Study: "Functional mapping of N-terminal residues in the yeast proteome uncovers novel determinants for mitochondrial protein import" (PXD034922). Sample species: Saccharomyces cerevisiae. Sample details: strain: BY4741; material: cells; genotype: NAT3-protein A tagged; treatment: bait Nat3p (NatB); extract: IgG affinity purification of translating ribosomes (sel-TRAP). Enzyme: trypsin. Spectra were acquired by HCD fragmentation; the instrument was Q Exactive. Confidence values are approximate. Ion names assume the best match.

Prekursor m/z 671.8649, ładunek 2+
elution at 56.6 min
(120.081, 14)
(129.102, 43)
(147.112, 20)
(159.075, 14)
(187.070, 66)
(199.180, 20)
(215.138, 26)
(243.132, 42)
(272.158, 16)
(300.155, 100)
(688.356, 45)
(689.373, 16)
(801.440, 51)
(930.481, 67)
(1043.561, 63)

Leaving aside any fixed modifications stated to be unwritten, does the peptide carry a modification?
Modifications to report: none.

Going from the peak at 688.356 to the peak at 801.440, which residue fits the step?
Subtraction gives 113.084, which matches the residue mass of leucine or isoleucine (L/I) (113.084).

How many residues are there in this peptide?
Peptide length = 12 residues.

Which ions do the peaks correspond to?
147.11 y1 +K | 688.36 y6 | 801.44 y7 +L | 930.48 y8 +E | 1043.56 y9 +I | 187.07 b2 +DA | 300.16 b3 +I | 129.10 y1-H2O | 159.08 a2 | 272.16 a3 | 215.14 int IE-CO | 243.13 int IE

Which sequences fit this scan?
#1 DAIIELENINAK 0.99

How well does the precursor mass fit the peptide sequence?
Taking 671.8643 as the calculated m/z, the error equals +0.9 ppm.